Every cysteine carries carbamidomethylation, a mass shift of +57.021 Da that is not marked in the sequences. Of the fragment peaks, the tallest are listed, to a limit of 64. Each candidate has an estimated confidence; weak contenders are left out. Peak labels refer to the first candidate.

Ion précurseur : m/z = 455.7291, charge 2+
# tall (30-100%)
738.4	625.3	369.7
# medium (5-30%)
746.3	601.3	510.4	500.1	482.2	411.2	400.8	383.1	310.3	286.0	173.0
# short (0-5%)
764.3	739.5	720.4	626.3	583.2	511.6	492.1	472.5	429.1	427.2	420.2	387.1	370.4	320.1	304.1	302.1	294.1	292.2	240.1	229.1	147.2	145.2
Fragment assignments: 147.2 [y1], 310.3 [y2], 411.2 [y3], 510.4 [y4], 625.3 [y5], 738.4 [y6], 369.7 [y6++], 427.2 [y7++], 173.0 [b2], 286.0 [b3], 500.1 [b5], 601.3 [b6], 764.3 [b7], 292.2 [y2-H2O], 720.4 [y6-H2O], 383.1 [b4-H2O], 482.2 [b5-H2O], 583.2 [b6-H2O], 746.3 [b7-H2O], 626.3 [y5 13C], 739.5 [y6 13C]
Likeliest peptide: GDIDVTYK
Estimated confidence: almost certain, 99%
PTMs: none | Monoisotopic mass: 909.4444 Da | Precursor mass error: -0.8 ppm | Share of listed intensity explained: 89% | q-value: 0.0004 | Source protein: Replication restart protein PriA (priA, P94461) | Position in protein: 159-166 | Species: Bacillus subtilis | Neutral mass: 909.444 Da | Order not shown by the fragments: none

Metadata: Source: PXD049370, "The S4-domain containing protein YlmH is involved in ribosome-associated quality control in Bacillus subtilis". In terms of species, the sample is from Bacillus subtilis subsp. subtilis str. 168. Digested with trypsin. Measured on Q Exactive Plus. Fragment m/z values are accurate only to about 0.5.